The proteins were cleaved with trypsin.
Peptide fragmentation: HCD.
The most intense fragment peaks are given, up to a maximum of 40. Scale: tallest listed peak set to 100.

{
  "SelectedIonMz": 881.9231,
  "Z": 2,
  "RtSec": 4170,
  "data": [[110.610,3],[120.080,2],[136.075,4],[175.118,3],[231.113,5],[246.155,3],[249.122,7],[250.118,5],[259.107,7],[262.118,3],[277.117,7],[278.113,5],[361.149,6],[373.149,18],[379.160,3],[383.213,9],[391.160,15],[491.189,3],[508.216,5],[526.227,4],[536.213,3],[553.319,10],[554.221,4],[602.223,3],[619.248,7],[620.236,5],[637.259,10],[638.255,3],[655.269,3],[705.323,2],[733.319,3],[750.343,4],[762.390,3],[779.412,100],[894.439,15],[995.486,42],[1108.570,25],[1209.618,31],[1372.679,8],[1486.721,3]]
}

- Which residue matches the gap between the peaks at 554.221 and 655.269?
  The match is threonine (T): gap 101.048, residue mass 101.048.

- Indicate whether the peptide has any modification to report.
  No.

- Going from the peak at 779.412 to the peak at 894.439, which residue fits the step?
  Here the gap is 115.027, a match for aspartate (D) with its residue mass of 115.027.

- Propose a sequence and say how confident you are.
  EFNYTITDPEGIHAR (confidence 0.99)

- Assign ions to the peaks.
  175.118 y1, 246.155 y2, 383.213 y3, 553.319 y5, 779.412 y7, 894.439 y8, 995.486 y9, 1108.570 y10, 1209.618 y11, 1372.679 y12, 1486.721 y13, 277.117 b2, 391.160 b3, 554.221 b4, 655.269 b5, 762.390 y7-NH3, 259.107 b2-H2O, 373.149 b3-H2O, 536.213 b4-H2O, 637.259 b5-H2O, 750.343 b6-H2O, 249.122 a2, 526.227 a4, 250.118 int(NY-CO), 262.118 int(FN), 278.113 int(NY), 361.149 int(NYT-H2O), 379.160 int(NYT), 120.080 Imm-F, 136.075 Imm-Y